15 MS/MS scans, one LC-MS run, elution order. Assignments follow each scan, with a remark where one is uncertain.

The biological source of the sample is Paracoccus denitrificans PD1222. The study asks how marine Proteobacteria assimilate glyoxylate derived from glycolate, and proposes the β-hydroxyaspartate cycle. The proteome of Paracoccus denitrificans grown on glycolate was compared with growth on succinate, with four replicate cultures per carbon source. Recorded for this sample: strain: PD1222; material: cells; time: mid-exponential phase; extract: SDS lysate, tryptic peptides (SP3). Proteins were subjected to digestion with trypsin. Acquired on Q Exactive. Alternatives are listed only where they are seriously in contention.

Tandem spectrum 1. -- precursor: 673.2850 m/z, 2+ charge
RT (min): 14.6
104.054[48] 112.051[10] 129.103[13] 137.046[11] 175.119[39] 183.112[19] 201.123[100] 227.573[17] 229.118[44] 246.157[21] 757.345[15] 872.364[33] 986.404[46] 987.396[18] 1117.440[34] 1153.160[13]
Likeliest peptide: EVMNDENMHAR (0.99)
Observed mass: 1344.555 Da
Annotation: 175.12 -> y1; 246.16 -> y2; 757.35 -> y6; 872.36 -> y7; 986.40 -> y8; 1117.44 -> y9; 229.12 -> b2; 201.12 -> a2; 104.05 -> Imm-M

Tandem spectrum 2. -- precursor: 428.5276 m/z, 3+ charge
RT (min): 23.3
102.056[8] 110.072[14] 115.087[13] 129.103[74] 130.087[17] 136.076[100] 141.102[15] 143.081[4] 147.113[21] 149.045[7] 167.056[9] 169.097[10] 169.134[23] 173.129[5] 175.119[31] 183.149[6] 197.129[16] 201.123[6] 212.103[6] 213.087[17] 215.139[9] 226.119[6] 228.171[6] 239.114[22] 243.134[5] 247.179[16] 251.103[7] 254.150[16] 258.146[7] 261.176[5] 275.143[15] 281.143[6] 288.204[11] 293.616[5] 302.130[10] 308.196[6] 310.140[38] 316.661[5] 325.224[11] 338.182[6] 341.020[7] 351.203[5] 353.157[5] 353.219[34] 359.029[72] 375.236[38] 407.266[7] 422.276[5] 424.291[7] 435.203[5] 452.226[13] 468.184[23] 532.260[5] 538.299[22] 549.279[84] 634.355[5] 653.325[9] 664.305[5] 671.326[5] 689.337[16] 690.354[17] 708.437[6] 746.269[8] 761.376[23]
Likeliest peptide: THNDYDYSIR (0.99)
Observed mass: 1282.561 Da
Annotation: 175.12 -> y1; 288.20 -> y2; 375.24 -> y3; 538.30 -> y4; 653.33 -> y5; 239.11 -> b2; 353.16 -> b3; 468.18 -> b4; 746.27 -> b6; 110.07 -> Imm-H; 136.08 -> Imm-Y
Likely also present: VKPVPPDPNYR (3+, m/z 427.90): 228.17 -> b2; 325.22 -> b3; 338.18 -> y2; 424.29 -> b4; 452.23 -> y3; 549.28 -> y4; 664.31 -> y5

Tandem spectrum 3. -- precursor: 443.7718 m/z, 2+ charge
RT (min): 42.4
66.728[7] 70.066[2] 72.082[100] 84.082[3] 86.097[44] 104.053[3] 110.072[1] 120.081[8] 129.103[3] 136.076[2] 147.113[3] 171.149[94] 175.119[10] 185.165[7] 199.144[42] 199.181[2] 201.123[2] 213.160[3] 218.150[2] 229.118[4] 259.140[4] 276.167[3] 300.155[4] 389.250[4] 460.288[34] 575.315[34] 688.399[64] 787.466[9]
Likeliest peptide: VVIDAITR (0.99)
Observed mass: 885.529 Da
Annotation: 175.12 -> y1; 276.17 -> y2; 389.25 -> y3; 460.29 -> y4; 575.32 -> y5; 688.40 -> y6; 787.47 -> y7; 199.14 -> b2; 259.14 -> y2-17; 171.15 -> a2; 185.17 -> int VI-28; 201.12 -> int ID-28; 213.16 -> int VI; 229.12 -> int ID; 300.16 -> int IDA; 72.08 -> Imm-V; 86.10 -> Imm-L/I

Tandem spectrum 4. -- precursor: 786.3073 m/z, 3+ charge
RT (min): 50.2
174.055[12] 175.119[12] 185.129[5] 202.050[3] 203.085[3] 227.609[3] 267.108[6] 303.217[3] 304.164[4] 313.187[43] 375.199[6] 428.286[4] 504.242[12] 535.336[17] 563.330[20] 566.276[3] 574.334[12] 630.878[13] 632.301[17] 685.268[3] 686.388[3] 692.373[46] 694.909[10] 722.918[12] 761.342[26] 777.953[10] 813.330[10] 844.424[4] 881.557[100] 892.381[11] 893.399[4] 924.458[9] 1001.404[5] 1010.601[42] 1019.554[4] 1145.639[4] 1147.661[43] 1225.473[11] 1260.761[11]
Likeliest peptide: MGETHEGASTM[Oxidation]DWM[Oxidation]EQEAER (0.80) / another sequence or form (0.20)
Observed mass: 2355.900 Da
Annotation: 175.12 -> y1; 304.16 -> y2; 375.20 -> y3; 504.24 -> y4; 632.30 -> y5; 761.34 -> y6; 685.27 -> b6; 813.33 -> b8; 1001.40 -> b10
Likely also present: ALQLHEPSLRPALK (2+, m/z 786.96): 185.13 -> b2; 313.19 -> b3; 428.29 -> y4; 563.33 -> b5; 692.37 -> b6; 881.56 -> y8; 1010.60 -> y9; 1145.64 -> b10; 1147.66 -> y10

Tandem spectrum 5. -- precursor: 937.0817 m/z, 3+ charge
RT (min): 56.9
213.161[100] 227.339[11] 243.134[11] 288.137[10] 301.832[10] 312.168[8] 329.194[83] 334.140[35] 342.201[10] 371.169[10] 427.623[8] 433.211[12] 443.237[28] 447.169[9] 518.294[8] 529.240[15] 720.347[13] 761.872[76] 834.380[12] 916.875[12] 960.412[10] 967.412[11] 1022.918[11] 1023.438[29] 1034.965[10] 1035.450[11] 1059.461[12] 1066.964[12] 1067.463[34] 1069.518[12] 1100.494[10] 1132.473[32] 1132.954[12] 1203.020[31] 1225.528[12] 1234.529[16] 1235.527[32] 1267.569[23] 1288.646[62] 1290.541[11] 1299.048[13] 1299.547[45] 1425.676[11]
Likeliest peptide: VIEGFMAQTGDVEHANM[Oxidation]ENNYNPGR (0.90)
Observed mass: 2808.223 Da
Annotation: 329.19 -> y3; 443.24 -> y4; 720.35 -> y6; 834.38 -> y7; 916.88 -> y16^2; 967.41 -> y17^2; 1066.96 -> y19^2; 1132.47 -> y20^2; 1234.53 -> y22^2; 1299.05 -> y23^2; 213.16 -> b2; 342.20 -> b3; 312.17 -> y3-17; 1022.92 -> y18-17^2; 1034.97 -> y19-64^2; 1225.53 -> y22-18^2; 1290.54 -> y23-17^2; 243.13 -> int IE; 334.14 -> int EGF

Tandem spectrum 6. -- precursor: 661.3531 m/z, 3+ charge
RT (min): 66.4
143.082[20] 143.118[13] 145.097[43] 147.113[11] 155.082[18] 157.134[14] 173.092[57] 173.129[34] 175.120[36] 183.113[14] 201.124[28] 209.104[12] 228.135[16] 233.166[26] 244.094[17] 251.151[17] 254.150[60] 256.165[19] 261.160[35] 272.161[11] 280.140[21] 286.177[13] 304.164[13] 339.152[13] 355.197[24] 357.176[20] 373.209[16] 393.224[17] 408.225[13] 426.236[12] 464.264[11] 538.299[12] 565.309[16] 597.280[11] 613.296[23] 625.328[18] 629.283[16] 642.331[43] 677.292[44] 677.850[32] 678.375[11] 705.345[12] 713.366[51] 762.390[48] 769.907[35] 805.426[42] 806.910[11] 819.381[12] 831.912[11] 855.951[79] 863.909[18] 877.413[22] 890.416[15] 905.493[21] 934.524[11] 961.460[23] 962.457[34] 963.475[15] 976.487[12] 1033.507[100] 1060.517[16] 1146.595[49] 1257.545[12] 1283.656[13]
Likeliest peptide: ATVTALAAHLGVDHSSLYR (0.99)
Observed mass: 1981.037 Da
Annotation: 175.12 -> y1; 538.30 -> y4; 625.33 -> y5; 762.39 -> y6; 877.41 -> y7; 976.49 -> y8; 1033.51 -> y9; 1146.60 -> y10; 1283.66 -> y11; 642.33 -> y11^2; 677.85 -> y12^2; 713.37 -> y13^2; 769.91 -> y14^2; 805.43 -> y15^2; 855.95 -> y16^2; 905.49 -> y17^2; 173.09 -> b2; 272.16 -> b3; 373.21 -> b4; 304.16 -> y5-18^2; 155.08 -> b2-18; 254.15 -> b3-18; 355.20 -> b4-18; 426.24 -> b5-18; 145.10 -> a2; 143.08 -> int AA; 173.13 -> int TV-28; 183.11 -> int TV-18; 201.12 -> int TV; 209.10 -> int AH; 251.15 -> int HL; 256.17 -> int ALA; 280.14 -> int AAH; 286.18 -> int TAL; 393.22 -> int LAAH

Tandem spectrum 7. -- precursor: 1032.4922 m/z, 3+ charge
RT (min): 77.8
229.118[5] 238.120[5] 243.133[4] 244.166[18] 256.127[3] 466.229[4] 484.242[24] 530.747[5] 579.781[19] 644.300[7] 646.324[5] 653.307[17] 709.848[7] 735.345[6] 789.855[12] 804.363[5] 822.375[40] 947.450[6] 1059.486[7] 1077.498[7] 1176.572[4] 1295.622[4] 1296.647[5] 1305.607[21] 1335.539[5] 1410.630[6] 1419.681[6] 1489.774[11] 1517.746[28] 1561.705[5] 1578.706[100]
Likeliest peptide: RQEYSASPGTVELVPAGENYTAEWSEPK (0.90)
Observed mass: 3094.455 Da
Annotation: 244.17 -> y2; 646.32 -> y5; 947.45 -> y8; 1410.63 -> y12; 1578.71 -> y14; 789.86 -> y14^2; 735.35 -> b6; 822.38 -> b7; 1077.50 -> b10; 1176.57 -> b11; 1305.61 -> b12; 653.31 -> b12^2; 709.85 -> b13^2; 1517.75 -> b14; 804.36 -> b7-18; 1059.49 -> b10-18; 530.75 -> b10-17^2; 579.78 -> b11-18^2; 644.30 -> b12-18^2; 1489.77 -> a14; 229.12 -> int VE; 238.12 -> int ASP-18; 243.13 -> int EL; 256.13 -> int ASP; 484.24 -> int PGTVE

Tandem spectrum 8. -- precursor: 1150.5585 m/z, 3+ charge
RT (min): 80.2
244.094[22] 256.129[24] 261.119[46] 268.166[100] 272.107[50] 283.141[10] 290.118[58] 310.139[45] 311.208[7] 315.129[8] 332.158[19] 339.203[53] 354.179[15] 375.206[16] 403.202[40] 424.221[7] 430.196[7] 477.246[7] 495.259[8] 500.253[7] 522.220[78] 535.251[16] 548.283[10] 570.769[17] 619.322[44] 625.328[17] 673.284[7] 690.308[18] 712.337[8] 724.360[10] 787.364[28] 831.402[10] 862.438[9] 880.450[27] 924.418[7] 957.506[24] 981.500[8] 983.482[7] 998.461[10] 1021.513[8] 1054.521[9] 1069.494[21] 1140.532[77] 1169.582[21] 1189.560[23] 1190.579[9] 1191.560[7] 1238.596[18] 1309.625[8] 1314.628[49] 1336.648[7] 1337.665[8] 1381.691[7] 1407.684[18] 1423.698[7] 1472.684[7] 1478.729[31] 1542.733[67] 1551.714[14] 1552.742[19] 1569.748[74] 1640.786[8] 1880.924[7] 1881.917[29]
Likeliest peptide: ASMLPPDPDPPAPNAAPVAAPGTPAATQGVTQEANQ (0.90)
Observed mass: 3448.654 Da
Annotation: 261.12 -> y2; 332.16 -> y3; 690.31 -> y6; 1314.63 -> y13; 1472.68 -> y15; 1569.75 -> y16; 1640.79 -> y17; 290.12 -> b3; 403.20 -> b4; 500.25 -> b5; 712.34 -> b7; 924.42 -> b9; 1189.56 -> b12; 1542.73 -> b16; 1880.92 -> b20; 244.09 -> y2-17; 315.13 -> y3-17; 673.28 -> y6-17; 1551.71 -> y16-18; 1552.74 -> y16-17; 272.11 -> b3-18; 375.21 -> a4; 256.13 -> int PGT; 268.17 -> int APV; 283.14 -> int APN; 310.14 -> int PPD; 339.20 -> int AAPV; 354.18 -> int APNA; 424.22 -> int PGTPA; 430.20 -> int TQEA; 477.25 -> int PPAPN; 495.26 -> int PGTPAA; 522.22 -> int PPDPD; 548.28 -> int PPAPNA

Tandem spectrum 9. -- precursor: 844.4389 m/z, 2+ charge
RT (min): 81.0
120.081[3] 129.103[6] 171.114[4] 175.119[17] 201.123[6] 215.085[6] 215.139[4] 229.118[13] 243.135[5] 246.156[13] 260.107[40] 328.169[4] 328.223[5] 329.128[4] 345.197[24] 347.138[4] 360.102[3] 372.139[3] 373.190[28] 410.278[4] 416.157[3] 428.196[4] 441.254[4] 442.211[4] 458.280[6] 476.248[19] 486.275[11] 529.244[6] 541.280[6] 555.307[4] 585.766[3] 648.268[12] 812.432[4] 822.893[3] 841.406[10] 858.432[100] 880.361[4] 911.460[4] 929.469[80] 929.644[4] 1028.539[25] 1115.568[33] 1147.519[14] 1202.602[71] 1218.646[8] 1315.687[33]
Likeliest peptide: AGMILSSVAPGLDTEAR (0.99)
Observed mass: 1686.863 Da
Annotation: 175.12 -> y1; 246.16 -> y2; 476.25 -> y4; 858.43 -> y8; 929.47 -> y9; 1028.54 -> y10; 1115.57 -> y11; 1202.60 -> y12; 1315.69 -> y13; 260.11 -> b3; 373.19 -> b4; 486.28 -> b5; 841.41 -> y8-17; 911.46 -> y9-18; 812.43 -> b9-18; 345.20 -> a4; 458.28 -> a5; 171.11 -> int VA; 201.12 -> int LS; 229.12 -> int LD

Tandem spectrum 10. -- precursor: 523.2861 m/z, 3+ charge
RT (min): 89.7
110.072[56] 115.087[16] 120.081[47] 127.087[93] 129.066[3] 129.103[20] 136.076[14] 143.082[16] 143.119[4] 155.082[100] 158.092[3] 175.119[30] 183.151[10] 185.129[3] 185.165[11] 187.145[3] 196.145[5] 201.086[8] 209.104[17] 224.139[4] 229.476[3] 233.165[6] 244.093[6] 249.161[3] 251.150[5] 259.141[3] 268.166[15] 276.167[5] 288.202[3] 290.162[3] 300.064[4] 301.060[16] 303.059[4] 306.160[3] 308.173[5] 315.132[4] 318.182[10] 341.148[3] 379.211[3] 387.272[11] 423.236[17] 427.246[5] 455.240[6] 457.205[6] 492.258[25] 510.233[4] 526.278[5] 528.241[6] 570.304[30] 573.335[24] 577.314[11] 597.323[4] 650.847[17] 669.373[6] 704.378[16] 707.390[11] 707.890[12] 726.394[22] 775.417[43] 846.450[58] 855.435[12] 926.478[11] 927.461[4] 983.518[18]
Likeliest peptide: GPLFGLHAAMGEVLR (0.99)
Observed mass: 1566.836 Da
Annotation: 175.12 -> y1; 288.20 -> y2; 387.27 -> y3; 573.34 -> y5; 704.38 -> y6; 775.42 -> y7; 846.45 -> y8; 983.52 -> y9; 492.26 -> y9^2; 577.31 -> y11^2; 650.85 -> y12^2; 707.39 -> y13^2; 155.08 -> b2; 268.17 -> b3; 158.09 -> y1-17; 379.21 -> y7-18^2; 127.09 -> a2; 209.10 -> int HA; 251.15 -> int LH; 308.17 -> int GLH; 318.18 -> int LFG; 455.24 -> int FGLH; 110.07 -> Imm-H; 120.08 -> Imm-F; 707.89 -> y13^2+i
Likely also present: AAADGAALAEGVFFTR (3+, m/z 522.94): 143.08 -> b2; 276.17 -> y2; 423.24 -> y3; 457.21 -> b6; 528.24 -> b7; 570.30 -> y4; 669.37 -> y5; 726.39 -> y6; 855.44 -> y7; 926.48 -> y8

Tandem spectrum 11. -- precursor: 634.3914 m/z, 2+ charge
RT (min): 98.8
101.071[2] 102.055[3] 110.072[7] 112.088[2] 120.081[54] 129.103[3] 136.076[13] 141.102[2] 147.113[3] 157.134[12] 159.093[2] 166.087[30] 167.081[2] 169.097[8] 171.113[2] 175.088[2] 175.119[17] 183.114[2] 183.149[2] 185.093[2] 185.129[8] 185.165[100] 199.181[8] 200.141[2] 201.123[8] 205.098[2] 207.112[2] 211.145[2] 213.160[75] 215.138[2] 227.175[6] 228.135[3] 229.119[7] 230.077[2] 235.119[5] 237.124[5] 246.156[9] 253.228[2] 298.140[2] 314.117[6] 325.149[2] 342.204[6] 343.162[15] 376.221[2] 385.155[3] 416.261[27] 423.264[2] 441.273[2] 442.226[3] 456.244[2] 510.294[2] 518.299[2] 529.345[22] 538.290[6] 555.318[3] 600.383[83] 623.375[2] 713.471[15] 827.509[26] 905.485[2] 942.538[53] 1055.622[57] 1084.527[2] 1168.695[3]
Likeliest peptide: VLLDNIALGLAR (0.99)
Observed mass: 1266.768 Da
Annotation: 175.12 -> y1; 246.16 -> y2; 416.26 -> y4; 529.35 -> y5; 600.38 -> y6; 713.47 -> y7; 827.51 -> y8; 942.54 -> y9; 1055.62 -> y10; 1168.70 -> y11; 213.16 -> b2; 441.27 -> b4; 555.32 -> b5; 423.26 -> b4-18; 538.29 -> b5-17; 185.17 -> a2; 157.13 -> int IA-28; 171.11 -> int LG; 185.13 -> int IA; 199.18 -> int LL-28; 200.14 -> int NI-28; 201.12 -> int LD-28; 227.18 -> int LL; 228.14 -> int NI; 229.12 -> int LD; 230.08 -> int DN; 342.20 -> int LLD; 343.16 -> int LDN; 456.24 -> int LLDN; 112.09 -> Imm-R-17

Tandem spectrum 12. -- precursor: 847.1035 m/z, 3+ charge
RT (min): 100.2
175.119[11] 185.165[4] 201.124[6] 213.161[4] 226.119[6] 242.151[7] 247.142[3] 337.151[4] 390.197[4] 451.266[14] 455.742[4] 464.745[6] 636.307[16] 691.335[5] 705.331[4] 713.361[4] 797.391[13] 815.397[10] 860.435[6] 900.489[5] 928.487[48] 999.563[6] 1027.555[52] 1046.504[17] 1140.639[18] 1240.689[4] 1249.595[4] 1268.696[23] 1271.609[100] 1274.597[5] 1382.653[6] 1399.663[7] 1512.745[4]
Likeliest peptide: ALRGENSSLVIQPQGEFFDYLR (0.90)
Observed mass: 2538.289 Da
Annotation: 175.12 -> y1; 451.27 -> y3; 713.36 -> y5; 860.44 -> y6; 1046.50 -> y8; 1271.61 -> y10; 636.31 -> y10^2; 1399.66 -> y11; 1512.75 -> y12; 815.40 -> b8; 928.49 -> b9; 464.75 -> b9^2; 1027.56 -> b10; 1140.64 -> b11; 1268.70 -> b12; 691.34 -> y11-18^2; 797.39 -> b8-18; 455.74 -> b9-18^2; 900.49 -> a9; 999.56 -> a10; 185.17 -> int LV-28; 201.12 -> int SL; 213.16 -> int LV; 226.12 -> int QP; 242.15 -> int IQ

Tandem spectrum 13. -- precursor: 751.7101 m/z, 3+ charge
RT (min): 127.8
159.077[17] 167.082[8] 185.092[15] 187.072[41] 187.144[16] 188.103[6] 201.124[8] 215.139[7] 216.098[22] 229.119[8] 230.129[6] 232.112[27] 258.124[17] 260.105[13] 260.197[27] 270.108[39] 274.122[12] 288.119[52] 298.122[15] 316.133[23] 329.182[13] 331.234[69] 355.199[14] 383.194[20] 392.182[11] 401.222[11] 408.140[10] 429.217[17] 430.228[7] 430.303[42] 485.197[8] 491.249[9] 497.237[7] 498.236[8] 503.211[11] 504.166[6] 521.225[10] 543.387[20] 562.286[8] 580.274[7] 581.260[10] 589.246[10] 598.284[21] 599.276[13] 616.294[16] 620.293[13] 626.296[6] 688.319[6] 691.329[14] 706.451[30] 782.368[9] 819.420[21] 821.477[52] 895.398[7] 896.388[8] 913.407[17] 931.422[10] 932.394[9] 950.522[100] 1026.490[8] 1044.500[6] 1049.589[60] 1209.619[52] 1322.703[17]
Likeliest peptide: GETINTPSMLC[Carbamidomethyl]VEDYLVALK (0.99)
Observed mass: 2252.108 Da
Annotation: 260.20 -> y2; 331.23 -> y3; 430.30 -> y4; 543.39 -> y5; 706.45 -> y6; 821.48 -> y7; 950.52 -> y8; 1049.59 -> y9; 1209.62 -> y10; 1322.70 -> y11; 819.42 -> y14^2; 187.07 -> b2; 288.12 -> b3; 616.29 -> b6; 931.42 -> b9; 1044.50 -> b10; 270.11 -> b3-18; 383.19 -> b4-18; 497.24 -> b5-18; 598.28 -> b6-18; 782.37 -> b8-18; 913.41 -> b9-18; 1026.49 -> b10-18; 159.08 -> a2; 167.08 -> int PS-18; 185.09 -> int PS; 187.14 -> int TI-28; 188.10 -> int NT-28; 201.12 -> int VE-28; 215.14 -> int TI; 216.10 -> int NT; 229.12 -> int VE; 232.11 -> int C[Carbamidomethyl]V-28; 260.11 -> int C[Carbamidomethyl]V; 274.12 -> int LC[Carbamidomethyl]; 298.12 -> int PSM-18; 316.13 -> int PSM; 329.18 -> int TIN; 392.18 -> int DYL; 408.14 -> int EDY; 429.22 -> int PSML; 430.23 -> int TINT; 491.25 -> int DYLV; 521.23 -> int EDYL; 589.25 -> int PSMLC[Carbamidomethyl]; 688.32 -> int PSMLC[Carbamidomethyl]V

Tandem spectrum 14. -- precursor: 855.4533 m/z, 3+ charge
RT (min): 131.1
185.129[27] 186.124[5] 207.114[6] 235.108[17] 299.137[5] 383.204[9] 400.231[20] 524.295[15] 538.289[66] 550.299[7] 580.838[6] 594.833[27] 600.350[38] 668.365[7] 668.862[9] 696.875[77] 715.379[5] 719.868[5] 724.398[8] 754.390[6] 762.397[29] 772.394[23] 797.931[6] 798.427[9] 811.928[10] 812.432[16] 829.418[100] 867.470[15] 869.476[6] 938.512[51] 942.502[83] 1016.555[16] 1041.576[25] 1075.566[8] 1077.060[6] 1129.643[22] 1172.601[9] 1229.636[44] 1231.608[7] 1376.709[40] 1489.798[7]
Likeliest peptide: AILDHFGIAHLFGMVIGGDSLPQR (0.99)
Observed mass: 2563.338 Da
Annotation: 400.23 -> y3; 600.35 -> y5; 715.38 -> y6; 772.39 -> y7; 829.42 -> y8; 942.50 -> y9; 1041.58 -> y10; 1172.60 -> y11; 1229.64 -> y12; 1376.71 -> y13; 1489.80 -> y14; 185.13 -> b2; 550.30 -> b5; 754.39 -> b7; 867.47 -> b8; 938.51 -> b9; 1075.57 -> b10; 538.29 -> b10^2; 594.83 -> b11^2; 668.37 -> b12^2; 696.88 -> b13^2; 762.40 -> b14^2; 811.93 -> b15^2; 383.20 -> y3-17; 668.86 -> b12^2+i; 812.43 -> b15^2+i

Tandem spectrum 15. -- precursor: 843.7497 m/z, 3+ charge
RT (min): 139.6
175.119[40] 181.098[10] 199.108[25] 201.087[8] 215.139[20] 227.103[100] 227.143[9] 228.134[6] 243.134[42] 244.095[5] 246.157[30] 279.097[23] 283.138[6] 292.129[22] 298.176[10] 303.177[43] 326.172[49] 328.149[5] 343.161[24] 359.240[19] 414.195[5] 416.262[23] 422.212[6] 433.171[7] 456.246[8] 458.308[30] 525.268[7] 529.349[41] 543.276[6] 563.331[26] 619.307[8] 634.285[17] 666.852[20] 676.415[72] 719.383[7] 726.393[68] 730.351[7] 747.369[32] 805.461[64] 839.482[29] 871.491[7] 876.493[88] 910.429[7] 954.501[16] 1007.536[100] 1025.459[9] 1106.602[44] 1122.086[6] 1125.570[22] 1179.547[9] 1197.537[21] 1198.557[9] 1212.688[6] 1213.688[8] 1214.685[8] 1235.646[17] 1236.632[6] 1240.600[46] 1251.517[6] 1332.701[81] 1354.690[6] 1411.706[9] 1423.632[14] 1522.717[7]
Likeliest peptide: YQDGGLIYDATPEVMAEFAVLAR (0.99)
Observed mass: 2528.227 Da
Annotation: 175.12 -> y1; 246.16 -> y2; 359.24 -> y3; 458.31 -> y4; 529.35 -> y5; 676.42 -> y6; 805.46 -> y7; 876.49 -> y8; 1007.54 -> y9; 1106.60 -> y10; 1235.65 -> y11; 1332.70 -> y12; 666.85 -> y12^2; 292.13 -> b2; 634.29 -> b6; 747.37 -> b7; 910.43 -> b8; 1025.46 -> b9; 1197.54 -> b11; 1423.63 -> b13; 1522.72 -> b14; 181.10 -> int TP-18; 199.11 -> int TP; 201.09 -> int AE; 227.10 -> int PE; 228.13 -> int GGL; 244.10 -> int QD; 279.10 -> int YD; 326.17 -> int PEV; 328.15 -> int TPE; 343.16 -> int DGGL